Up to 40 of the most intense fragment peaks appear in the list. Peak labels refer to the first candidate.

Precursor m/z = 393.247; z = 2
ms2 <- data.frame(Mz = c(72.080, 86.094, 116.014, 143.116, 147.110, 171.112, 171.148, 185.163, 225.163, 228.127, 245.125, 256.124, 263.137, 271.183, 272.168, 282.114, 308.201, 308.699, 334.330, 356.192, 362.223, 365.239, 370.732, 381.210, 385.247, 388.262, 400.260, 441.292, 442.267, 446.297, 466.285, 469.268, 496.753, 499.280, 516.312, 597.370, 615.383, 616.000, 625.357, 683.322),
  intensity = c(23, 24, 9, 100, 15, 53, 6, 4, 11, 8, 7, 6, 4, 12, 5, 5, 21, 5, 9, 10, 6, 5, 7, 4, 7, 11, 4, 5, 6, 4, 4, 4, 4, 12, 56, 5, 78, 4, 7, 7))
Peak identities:
mz,ion
147.110,y1 +K
388.262,y3 +QL
516.312,y4 +Q
615.383,y5 +V
308.201,y5^2
171.112,b2 +GL
499.280,y4-17
381.210,b4-17
143.116,a2
356.192,internal VQQ
72.080,imm. V
86.094,imm. L/I
Assignment: GLVQQLK
P(correct): 0.90
Monoisotopic mass: 784.4807 Da
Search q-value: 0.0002
Precursor neutral mass: 784.479 Da
Stretches of unproven order: G1-L2, Q5-L6

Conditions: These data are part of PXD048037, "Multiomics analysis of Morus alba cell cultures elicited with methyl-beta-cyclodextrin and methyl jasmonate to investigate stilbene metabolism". The analysed material came from Morus alba. Sample details: material: suspension culture cells; extract: total protein, phenol extraction, tryptic digest; treatment: control (unelicited); time: 24 h. Digestion enzyme: trypsin. Spectra were recorded on 6550 iFunnel Q-TOF LC/MS using CID fragmentation.